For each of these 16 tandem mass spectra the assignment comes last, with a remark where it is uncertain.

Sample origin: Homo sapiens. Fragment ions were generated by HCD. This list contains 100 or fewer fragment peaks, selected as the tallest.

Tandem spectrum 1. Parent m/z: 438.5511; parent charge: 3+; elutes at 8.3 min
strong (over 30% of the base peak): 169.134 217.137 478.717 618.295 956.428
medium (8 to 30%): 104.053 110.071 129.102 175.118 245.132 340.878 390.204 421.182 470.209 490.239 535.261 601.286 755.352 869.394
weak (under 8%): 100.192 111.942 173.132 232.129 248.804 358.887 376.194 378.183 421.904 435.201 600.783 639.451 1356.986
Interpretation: IMISNHQNSNR, confident, 99%
Peaks accounted for:
y1 175.118
y3 376.194
y4 490.239
y5 618.295
y6 755.352
y6++ 378.183
y7 869.394
y7++ 435.201
y8 956.428
y8++ 478.717
y9++ 535.261
y10++ 600.783
b2 245.132
y8-NH3++ 470.209
a2 217.137
imm. M 104.053
imm. H 110.071

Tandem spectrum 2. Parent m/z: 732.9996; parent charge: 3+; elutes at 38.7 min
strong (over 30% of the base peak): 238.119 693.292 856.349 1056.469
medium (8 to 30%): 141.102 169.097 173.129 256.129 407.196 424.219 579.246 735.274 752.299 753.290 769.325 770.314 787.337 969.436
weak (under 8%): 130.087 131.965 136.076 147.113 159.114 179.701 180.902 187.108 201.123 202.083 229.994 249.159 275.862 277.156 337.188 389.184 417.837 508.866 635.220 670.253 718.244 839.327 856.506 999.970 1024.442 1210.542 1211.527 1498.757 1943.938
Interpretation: SNNGNGGSVPASVSIYNGDMEK, fairly confident, 90%
Peaks accounted for:
y1 147.113
y3 407.196
y5 579.246
y6 693.292
y7 856.349
y8 969.436
y9 1056.469
b2 202.083
b9 787.337
y1-NH3 130.087
y3-H2O 389.184
y7-NH3 839.327
b8-H2O 670.253
b9-H2O 769.325
b9-NH3 770.314
b12-H2O 1024.442
b14-H2O 1210.542
b14-NH3 1211.527
internal PA-CO 141.102
internal SV-CO 159.114
internal PA 169.097
internal SI-CO 173.129
internal SV 187.108
internal SI 201.123
internal PAS-H2O 238.119
internal IY-CO 249.159
internal PAS 256.129
internal IY 277.156
imm. Y 136.076

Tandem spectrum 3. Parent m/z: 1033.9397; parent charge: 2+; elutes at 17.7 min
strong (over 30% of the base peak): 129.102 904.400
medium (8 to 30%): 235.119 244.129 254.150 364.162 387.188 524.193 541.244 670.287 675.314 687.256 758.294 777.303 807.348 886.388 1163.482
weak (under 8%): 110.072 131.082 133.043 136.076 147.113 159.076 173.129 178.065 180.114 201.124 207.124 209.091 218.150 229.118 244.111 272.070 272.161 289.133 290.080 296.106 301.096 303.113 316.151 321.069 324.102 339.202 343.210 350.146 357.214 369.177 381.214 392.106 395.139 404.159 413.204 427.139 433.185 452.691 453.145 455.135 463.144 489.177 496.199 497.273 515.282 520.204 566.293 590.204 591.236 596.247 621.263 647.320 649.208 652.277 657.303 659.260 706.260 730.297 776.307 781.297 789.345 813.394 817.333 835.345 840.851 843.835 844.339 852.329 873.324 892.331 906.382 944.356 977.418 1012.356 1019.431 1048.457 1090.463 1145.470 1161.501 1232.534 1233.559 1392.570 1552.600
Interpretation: (carb)-TLEKC(cam)C(cam)AAADPHEC(cam)YAK, confident, 99%
Peaks accounted for:
y1 147.113
y2 218.150
y3 381.214
y4 541.244
y5 670.287
y6 807.348
y7 904.400
y8 1019.431
y9 1090.463
y10 1161.501
y11 1232.534
y12 1392.570
y13 1552.600
y14++ 840.851
b3 387.188
b4 515.282
b5 675.314
b6 835.345
b7 906.382
b8 977.418
b9 1048.457
b10 1163.482
b14++ 843.835
y1-H2O 129.102
y2-NH3 201.124
y5-H2O 652.277
y7-H2O 886.388
b3-H2O 369.177
b4-H2O 497.273
b5-H2O 657.303
b6-H2O 817.333
b10-H2O 1145.470
a5 647.320
internal PH-CO 207.124
internal PH 235.119
internal EC(cam)-H2O 272.070
internal KC(cam) 289.133
internal EC(cam) 290.080
internal C(cam)Y-CO 296.106
internal C(cam)AA 303.113
internal C(cam)C(cam) 321.069
internal C(cam)Y 324.102
internal DPH 350.146
internal PHE 364.162
internal C(cam)C(cam)A 392.106
internal C(cam)YA 395.139
internal HEC(cam) 427.139
internal EC(cam)Y 453.145
internal C(cam)C(cam)AA 463.144
internal KC(cam)C(cam)A 520.204
internal PHEC(cam) 524.193
internal HEC(cam)Y 590.204
internal PHEC(cam)Y 687.256
internal PHEC(cam)YA 758.294
imm. H 110.072
imm. C(cam) 133.043
imm. Y 136.076
b14++ M+1 844.339

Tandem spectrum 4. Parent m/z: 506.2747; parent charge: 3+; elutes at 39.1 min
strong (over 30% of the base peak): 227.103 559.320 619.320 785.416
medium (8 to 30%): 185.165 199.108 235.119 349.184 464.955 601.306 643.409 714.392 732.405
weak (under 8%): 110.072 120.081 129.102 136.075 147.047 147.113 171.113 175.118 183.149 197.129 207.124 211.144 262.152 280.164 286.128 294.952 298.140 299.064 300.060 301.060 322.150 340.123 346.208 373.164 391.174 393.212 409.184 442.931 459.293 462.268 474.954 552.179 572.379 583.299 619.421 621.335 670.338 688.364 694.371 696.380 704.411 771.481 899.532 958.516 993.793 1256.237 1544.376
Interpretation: PHSSPLLPEPLSSR, confident, 99%
Peaks accounted for:
y1 175.118
y2 262.152
y3 349.184
y4 462.268
y5 559.320
y5++ 280.164
y6 688.364
y7 785.416
y7++ 393.212
b2 235.119
b3 322.150
b4 409.184
b6 619.320
b7 732.405
b4-H2O 391.174
b6-H2O 601.306
b7-H2O 714.392
a2 207.124
a7 704.411
internal PL-CO 183.149
internal PE-CO 199.108
internal PL 211.144
internal PE 227.103
imm. H 110.072

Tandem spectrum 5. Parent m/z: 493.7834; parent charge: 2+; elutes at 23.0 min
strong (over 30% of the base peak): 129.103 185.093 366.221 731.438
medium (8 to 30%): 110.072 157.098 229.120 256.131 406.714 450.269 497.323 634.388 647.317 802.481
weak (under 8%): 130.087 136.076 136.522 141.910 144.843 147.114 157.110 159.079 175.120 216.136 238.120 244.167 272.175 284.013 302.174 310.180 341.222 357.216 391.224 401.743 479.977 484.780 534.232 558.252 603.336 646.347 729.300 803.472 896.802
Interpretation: SPAPHRPPK, confident, 99%
Peaks accounted for:
y1 147.114
y2 244.167
y3 341.222
y4 497.323
y5 634.388
y6 731.438
y6++ 366.221
y7 802.481
y7++ 401.743
y8++ 450.269
b2 185.093
b3 256.131
b6 646.347
y1-H2O 129.103
y1-NH3 130.087
b3-H2O 238.120
a2 157.098
parent-H2O++ 484.780
internal PHR 391.224
imm. H 110.072

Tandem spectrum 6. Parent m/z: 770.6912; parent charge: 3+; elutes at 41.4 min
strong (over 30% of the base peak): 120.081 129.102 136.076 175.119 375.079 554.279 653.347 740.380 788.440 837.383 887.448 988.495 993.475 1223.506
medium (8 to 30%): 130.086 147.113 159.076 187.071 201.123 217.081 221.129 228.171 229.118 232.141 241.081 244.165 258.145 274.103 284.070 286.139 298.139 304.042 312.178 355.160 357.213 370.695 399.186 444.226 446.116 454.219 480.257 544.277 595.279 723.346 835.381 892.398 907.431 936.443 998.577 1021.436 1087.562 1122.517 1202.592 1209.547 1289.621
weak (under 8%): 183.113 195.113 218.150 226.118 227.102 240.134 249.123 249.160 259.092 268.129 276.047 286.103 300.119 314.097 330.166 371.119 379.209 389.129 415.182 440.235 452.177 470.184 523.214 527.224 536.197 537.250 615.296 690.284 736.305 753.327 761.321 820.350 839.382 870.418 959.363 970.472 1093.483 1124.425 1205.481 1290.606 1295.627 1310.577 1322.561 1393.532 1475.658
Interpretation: VKEEEGYGESDVTFSVNQHR, confident, 98%
Peaks accounted for:
y1 175.119
y2 312.178
y3 440.235
y4 554.279
y5 653.347
y6 740.380
y6++ 370.695
y7 887.448
y7++ 444.226
y8 988.495
y9 1087.562
y10 1202.592
y11 1289.621
b2 228.171
b3 357.213
b5 615.296
b7 835.381
b8 892.398
b9 1021.436
b11 1223.506
b12 1322.561
y4-NH3 537.250
y6-NH3 723.346
y7-NH3 870.418
y15-H2O++ 839.382
internal EG-CO 159.076
internal VT-H2O 183.113
internal EG 187.071
internal VT 201.123
internal ES 217.081
internal TF-CO 221.129
internal KE-H2O 240.134
internal EE-H2O 241.081
internal TF 249.123
internal KE 258.145
internal EE 259.092
internal GES 274.103
internal GESD 389.129
imm. F 120.081
imm. Y 136.076

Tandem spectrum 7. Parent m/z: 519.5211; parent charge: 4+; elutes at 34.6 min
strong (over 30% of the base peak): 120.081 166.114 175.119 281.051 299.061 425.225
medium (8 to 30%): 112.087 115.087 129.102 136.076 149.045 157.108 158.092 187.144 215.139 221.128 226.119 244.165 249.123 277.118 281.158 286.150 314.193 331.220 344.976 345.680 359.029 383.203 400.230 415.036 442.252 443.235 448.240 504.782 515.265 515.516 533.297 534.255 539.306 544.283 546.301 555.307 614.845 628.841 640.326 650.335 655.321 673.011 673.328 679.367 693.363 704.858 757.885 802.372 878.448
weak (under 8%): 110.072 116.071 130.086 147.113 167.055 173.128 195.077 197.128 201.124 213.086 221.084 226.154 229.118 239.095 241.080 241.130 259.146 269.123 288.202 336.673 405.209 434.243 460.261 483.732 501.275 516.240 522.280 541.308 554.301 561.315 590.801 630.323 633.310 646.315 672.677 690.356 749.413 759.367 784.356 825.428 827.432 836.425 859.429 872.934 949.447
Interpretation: RERPQVELTFEETERR, confident, 99%
Peaks accounted for:
y1 175.119
y2 331.220
y2++ 166.114
y3 460.261
y4 561.315
y4++ 281.158
y5 690.356
y5++ 345.680
y7++ 483.732
y8++ 534.255
y9++ 590.801
y10++ 655.321
y11++ 704.858
y15+++ 640.326
b2 286.150
b3 442.252
b4 539.306
b7++ 448.240
b8++ 504.782
b9++ 555.307
b10++ 628.841
b11++ 693.363
b12++ 757.885
b14++ 872.934
y1-H2O 157.108
y1-NH3 158.092
y2-NH3 314.193
y3-NH3 443.235
y4-NH3 544.283
y5-NH3 673.328
y5-H2O++ 336.673
y6-NH3 802.372
y7-NH3 949.447
y10-H2O++ 646.315
b2-NH3 269.123
b3-NH3 425.225
b4-NH3 522.280
b5-NH3 650.335
b6-NH3 749.413
b7-NH3 878.448
b9-H2O++ 546.301
parent-NH3++++ 515.265
internal LT-CO 187.144
internal LT-H2O 197.128
internal VE-CO 201.124
internal LT 215.139
internal TF-CO 221.128
internal PQ 226.119
internal VE 229.118
internal TF 249.123
internal FE 277.118
internal ERP 383.203
internal ETER 516.240
imm. R-NH3 112.087
imm. F 120.081
parent-NH3++++ M+1 515.516

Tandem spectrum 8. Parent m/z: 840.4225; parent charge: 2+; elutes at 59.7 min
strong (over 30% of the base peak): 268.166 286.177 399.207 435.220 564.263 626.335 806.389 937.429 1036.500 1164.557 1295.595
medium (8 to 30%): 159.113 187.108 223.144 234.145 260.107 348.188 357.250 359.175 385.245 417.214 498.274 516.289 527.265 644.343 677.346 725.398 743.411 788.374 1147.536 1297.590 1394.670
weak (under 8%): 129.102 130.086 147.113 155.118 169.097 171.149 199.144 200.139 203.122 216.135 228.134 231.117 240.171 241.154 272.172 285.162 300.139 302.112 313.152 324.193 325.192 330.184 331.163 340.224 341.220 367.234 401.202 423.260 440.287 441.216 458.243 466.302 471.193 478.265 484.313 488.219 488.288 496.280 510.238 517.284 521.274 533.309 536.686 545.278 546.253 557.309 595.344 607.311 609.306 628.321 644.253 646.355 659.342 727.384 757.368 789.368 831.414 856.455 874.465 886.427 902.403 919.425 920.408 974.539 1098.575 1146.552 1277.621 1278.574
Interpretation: VSVVMQVMELESNSK, confident, 99%
Peaks accounted for:
y1 147.113
y2 234.145
y3 348.188
y4 435.220
y5 564.263
y6 677.346
y7 806.389
y8 937.429
y9 1036.500
y10 1164.557
y11 1295.595
y12 1394.670
b2 187.108
b3 286.177
b4 385.245
b5 516.289
b6 644.343
b7 743.411
y1-H2O 129.102
y1-NH3 130.086
y2-H2O 216.135
y3-NH3 331.163
y4-H2O 417.214
y5-H2O 546.253
y6-H2O 659.342
y7-H2O 788.374
y7-NH3 789.368
y8-H2O 919.425
y8-NH3 920.408
y9-NH3++ 510.238
y10-H2O 1146.552
y10-NH3 1147.536
y11-NH3 1278.574
b2-H2O 169.097
b3-H2O 268.166
b4-H2O 367.234
b5-H2O 498.274
b6-H2O 626.335
b7-H2O 725.398
b10-H2O 1098.575
a2 159.113
a4 357.250
a5 488.288
parent-H2O++ 831.414
internal VV-CO 171.149
internal VV 199.144
internal QV-CO 200.139
internal VM-CO 203.122
internal QV 228.134
internal VM 231.117
internal MQ 260.107
internal VVM 330.184
internal VMQ 359.175
internal VVMQ 458.243
internal QVME 488.219

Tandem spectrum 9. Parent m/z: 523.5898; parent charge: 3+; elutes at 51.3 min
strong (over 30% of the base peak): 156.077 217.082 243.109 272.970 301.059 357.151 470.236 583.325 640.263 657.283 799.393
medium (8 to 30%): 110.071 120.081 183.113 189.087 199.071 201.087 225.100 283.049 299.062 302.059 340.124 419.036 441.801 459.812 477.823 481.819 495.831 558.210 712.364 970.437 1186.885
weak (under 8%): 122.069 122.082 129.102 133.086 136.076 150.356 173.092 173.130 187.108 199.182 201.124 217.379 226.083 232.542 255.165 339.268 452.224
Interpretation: AENQDVISEILNSH, confident, 99%
Peaks accounted for:
y1 156.077
y2 243.109
y3 357.151
y4 470.236
y5 583.325
y6 712.364
y7 799.393
b2 201.087
b5 558.210
b6 657.283
y2-H2O 225.100
y3-NH3 340.124
y4-H2O 452.224
b6-NH3 640.263
a2 173.092
internal IS-CO 173.130
internal IS-H2O 183.113
internal SE-CO 189.087
internal SE-H2O 199.071
internal IS 201.124
internal SE 217.082
imm. H 110.071

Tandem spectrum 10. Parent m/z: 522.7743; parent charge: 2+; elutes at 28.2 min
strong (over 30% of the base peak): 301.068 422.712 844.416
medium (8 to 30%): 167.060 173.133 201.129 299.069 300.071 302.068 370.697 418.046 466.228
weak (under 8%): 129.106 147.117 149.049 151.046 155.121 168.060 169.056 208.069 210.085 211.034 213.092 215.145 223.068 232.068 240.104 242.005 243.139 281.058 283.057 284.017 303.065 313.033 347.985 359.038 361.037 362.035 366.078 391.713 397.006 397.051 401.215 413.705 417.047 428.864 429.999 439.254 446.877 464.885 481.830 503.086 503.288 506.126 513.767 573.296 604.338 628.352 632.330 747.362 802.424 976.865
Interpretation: EAPN(deam)ELSRK, tentative, 50%; or EAPNELSRK at M+1, doubtful, 5%; or anything else, tentative, 45%
Peaks accounted for (first sequence):
parent-H2O++ 513.767

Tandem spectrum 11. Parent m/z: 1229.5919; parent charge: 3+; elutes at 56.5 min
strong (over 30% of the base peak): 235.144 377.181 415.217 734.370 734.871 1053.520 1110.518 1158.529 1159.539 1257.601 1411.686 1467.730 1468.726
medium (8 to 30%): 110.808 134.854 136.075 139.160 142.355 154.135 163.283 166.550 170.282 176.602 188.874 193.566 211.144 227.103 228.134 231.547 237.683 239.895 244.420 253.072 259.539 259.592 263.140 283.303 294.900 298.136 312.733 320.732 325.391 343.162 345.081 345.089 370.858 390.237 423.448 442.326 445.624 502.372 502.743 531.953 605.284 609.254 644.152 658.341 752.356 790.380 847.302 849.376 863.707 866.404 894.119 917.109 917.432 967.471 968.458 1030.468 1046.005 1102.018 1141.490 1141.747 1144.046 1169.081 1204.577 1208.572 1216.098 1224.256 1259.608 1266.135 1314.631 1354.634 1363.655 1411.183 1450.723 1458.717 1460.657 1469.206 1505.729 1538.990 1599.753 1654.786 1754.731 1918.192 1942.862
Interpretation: VYNLDFNPPHVHGIDDVTGEPLVQQEDDKPEAV, fairly confident, 90%
Peaks accounted for:
y4 415.217
y6 658.341
y9 1030.468
y10 1158.529
y11 1257.601
y13 1467.730
y13++ 734.370
y26++ 1411.183
b2 263.140
b3 377.181
b6 752.356
b7 866.404
b16++ 917.432
b19++ 1046.005
b20++ 1110.518
y10-NH3 1141.490
y14-NH3++ 790.380
b7-NH3 849.376
b20-NH3++ 1102.018
a2 235.144
internal NLD 343.162
imm. Y 136.075
y13++ M+1 734.871
y10 M+1 1159.539
y13 M+1 1468.726

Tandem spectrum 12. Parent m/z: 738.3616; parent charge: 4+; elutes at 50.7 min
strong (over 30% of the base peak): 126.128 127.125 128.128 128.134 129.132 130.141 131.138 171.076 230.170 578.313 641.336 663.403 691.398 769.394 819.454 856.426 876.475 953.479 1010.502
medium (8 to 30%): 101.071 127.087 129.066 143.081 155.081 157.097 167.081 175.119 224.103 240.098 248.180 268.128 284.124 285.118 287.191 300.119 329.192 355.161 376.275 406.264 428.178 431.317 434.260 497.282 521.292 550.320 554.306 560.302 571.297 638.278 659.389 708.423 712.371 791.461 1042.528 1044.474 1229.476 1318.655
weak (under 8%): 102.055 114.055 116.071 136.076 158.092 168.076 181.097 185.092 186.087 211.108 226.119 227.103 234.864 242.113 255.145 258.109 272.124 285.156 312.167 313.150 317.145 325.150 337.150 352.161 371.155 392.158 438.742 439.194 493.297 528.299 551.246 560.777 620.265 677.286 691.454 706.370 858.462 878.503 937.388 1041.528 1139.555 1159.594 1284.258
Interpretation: HRGFSGLQGPPGPPGSPGEQGPSGASGPAGPR, fairly confident, 90%
Peaks accounted for:
y1 175.119
y3 329.192
y5 497.282
y6 554.306
y7 641.336
y8 712.371
y9 769.394
y10 856.426
y11 953.479
y12 1010.502
y1-NH3 158.092
y2-NH3 255.145
y3-NH3 312.167
y13-H2O++ 560.777
internal PGS-H2O 224.103
internal GPA 226.119
internal PGS 242.113
internal PGE 284.124
internal PSGA 313.150
internal SPGE 371.155
imm. Q 101.071
imm. E 102.055

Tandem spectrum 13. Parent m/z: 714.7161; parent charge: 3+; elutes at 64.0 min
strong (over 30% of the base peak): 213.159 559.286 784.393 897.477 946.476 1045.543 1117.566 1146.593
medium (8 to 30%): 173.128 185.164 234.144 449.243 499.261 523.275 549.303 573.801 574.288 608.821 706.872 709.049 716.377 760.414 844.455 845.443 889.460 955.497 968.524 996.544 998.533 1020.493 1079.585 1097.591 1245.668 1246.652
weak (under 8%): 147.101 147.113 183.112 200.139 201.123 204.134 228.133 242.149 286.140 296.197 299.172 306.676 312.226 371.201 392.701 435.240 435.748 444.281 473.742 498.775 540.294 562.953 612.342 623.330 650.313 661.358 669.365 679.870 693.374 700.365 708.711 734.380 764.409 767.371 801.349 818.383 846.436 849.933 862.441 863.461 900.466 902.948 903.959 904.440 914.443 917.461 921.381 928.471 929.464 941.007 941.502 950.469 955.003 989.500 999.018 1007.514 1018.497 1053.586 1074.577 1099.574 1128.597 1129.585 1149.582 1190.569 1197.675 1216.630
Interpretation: RDVQIGDIVTVGEC(cam)RPLSK, confident, 99%
Peaks accounted for:
y1 147.113
y2 234.144
y4 444.281
y6 760.414
y7 889.460
y8 946.476
y8++ 473.742
y9 1045.543
y9++ 523.275
y10 1146.593
y10++ 573.801
y11 1245.668
y11++ 623.330
y12++ 679.870
b3 371.201
b4 499.261
b5 612.342
b5++ 306.676
b6 669.365
b7 784.393
b7++ 392.701
b8 897.477
b8++ 449.243
b9 996.544
b9++ 498.775
b10 1097.591
b10++ 549.303
b15++ 849.933
b17++ 955.003
y8-H2O 928.471
b7-NH3 767.371
b10-H2O 1079.585
b10-H2O++ 540.294
b18-H2O++ 989.500
parent-H2O+++ 708.711
parent-NH3+++ 709.049
internal VT-CO 173.128
internal VT-H2O 183.112
internal IV-CO 185.164
internal VQ-CO 200.139
internal VT 201.123
internal IV 213.159
internal VQ 228.133
internal QI 242.149
internal IGD 286.140
internal QIG 299.172
b17++ M+1 955.497

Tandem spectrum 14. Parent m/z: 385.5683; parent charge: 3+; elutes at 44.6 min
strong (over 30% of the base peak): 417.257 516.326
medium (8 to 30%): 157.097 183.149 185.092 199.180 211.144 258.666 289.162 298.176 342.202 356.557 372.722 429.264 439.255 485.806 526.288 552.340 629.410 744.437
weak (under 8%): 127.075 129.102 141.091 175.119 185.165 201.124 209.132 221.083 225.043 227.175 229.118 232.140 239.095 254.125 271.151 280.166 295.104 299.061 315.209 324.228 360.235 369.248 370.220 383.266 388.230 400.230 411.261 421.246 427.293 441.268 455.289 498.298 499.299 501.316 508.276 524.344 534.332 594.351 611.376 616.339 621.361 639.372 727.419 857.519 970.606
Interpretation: SPLLDIVGGRK, confident, 99%
Peaks accounted for:
y3 360.235
y4 417.257
y4++ 209.132
y5 516.326
y5++ 258.666
y6 629.410
y6++ 315.209
y7 744.437
y7++ 372.722
y8 857.519
y8++ 429.264
y9 970.606
y9++ 485.806
y10++ 534.332
y10+++ 356.557
b2 185.092
b3 298.176
b4 411.261
b5 526.288
b6 639.372
y1-H2O 129.102
y4-NH3 400.230
y5-NH3 499.299
b3-H2O 280.166
b5-H2O 508.276
b6-H2O 621.361
a2 157.097
a4 383.266
a6 611.376
internal PL-CO 183.149
internal LL-CO 199.180
internal LD-CO 201.124
internal PL 211.144
internal LL 227.175
internal LD 229.118
internal GGR 271.151
internal PLL 324.228
internal LLD 342.202
internal VGGR 370.220
internal PLLD 439.255
internal LDIV 441.268
internal LLDI 455.289
internal PLLDI 552.340

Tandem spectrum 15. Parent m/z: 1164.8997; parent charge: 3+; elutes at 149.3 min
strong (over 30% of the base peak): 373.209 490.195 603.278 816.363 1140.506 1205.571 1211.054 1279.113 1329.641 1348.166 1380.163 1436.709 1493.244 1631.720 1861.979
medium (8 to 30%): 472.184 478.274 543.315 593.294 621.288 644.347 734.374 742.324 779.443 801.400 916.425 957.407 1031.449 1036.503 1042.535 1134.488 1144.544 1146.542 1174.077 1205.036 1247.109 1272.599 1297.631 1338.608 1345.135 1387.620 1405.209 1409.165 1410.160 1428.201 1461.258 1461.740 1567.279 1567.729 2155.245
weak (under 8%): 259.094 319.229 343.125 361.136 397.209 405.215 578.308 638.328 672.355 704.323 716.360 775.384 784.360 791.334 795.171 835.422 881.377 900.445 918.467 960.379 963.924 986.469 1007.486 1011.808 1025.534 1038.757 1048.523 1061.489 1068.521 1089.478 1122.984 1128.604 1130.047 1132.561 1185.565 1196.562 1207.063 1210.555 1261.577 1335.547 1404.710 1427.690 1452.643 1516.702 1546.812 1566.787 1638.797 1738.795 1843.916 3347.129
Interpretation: SEGSFLLTTFPRPVTVEPM(ox)DQLDDEEGLPEK, confident, 99%
Peaks accounted for:
y3 373.209
y5 543.315
y6 672.355
y7 801.400
y8 916.425
y9 1031.449
y10 1144.544
y11 1272.599
y12 1387.620
y14 1631.720
y14++ 816.363
y21++ 1205.571
y22++ 1279.113
y23++ 1329.641
y24++ 1380.163
y25++ 1436.709
y26++ 1493.244
y27++ 1566.787
y29++ 1638.797
b4 361.136
b6 621.288
b7 734.374
b8 835.422
b17 1861.979
y14-CH4SO++ 784.360
y21-H2O++ 1196.562
y22-CH4SO++ 1247.109
y23-CH4SO++ 1297.631
y24-CH4SO++ 1348.166
y25-CH4SO++ 1404.710
y25-H2O++ 1427.690
y25-NH3++ 1428.201
b4-H2O 343.125
b5-H2O 490.195
b6-H2O 603.278
b7-H2O 716.360
b9-H2O 918.467
a6 593.294
internal EE 259.094
internal EGLP 397.209
internal GSFL 405.215
y27++ M+1 1567.279

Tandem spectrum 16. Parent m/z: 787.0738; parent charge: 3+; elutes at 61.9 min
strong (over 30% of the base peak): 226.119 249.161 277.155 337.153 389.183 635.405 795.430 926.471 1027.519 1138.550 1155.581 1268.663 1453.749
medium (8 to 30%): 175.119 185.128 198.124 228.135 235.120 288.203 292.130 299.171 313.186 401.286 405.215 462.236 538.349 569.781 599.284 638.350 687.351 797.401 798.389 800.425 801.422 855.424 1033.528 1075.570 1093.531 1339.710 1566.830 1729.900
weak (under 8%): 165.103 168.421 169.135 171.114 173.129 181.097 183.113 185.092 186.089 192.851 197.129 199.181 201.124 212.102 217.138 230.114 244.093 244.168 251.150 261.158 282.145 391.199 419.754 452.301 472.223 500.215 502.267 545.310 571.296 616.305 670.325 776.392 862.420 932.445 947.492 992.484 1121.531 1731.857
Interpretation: LYQPQYLNAIQTMC(cam)PHILR, confident, 99%
Peaks accounted for:
y1 175.119
y2 288.203
y3 401.286
y4 538.349
y5 635.405
y6 795.430
y7 926.471
y8 1027.519
y9 1155.581
y10 1268.663
y11 1339.710
y12 1453.749
y13 1566.830
y14 1729.900
b2 277.155
b3 405.215
b4 502.267
y9-NH3 1138.550
y9-NH3++ 569.781
y17-NH3++ 1033.528
a2 249.161
internal AI 185.128
internal NA 186.089
internal QP-CO 198.124
internal QT-H2O 212.102
internal QP 226.119
internal LN 228.135
internal QT 230.114
internal PH 235.120
internal HI 251.150
internal YQ 292.130
internal LNA 299.171
internal AIQ 313.186
internal YQP 389.183
internal YLN 391.199
internal YLNA 462.236
internal PQYLNA 687.351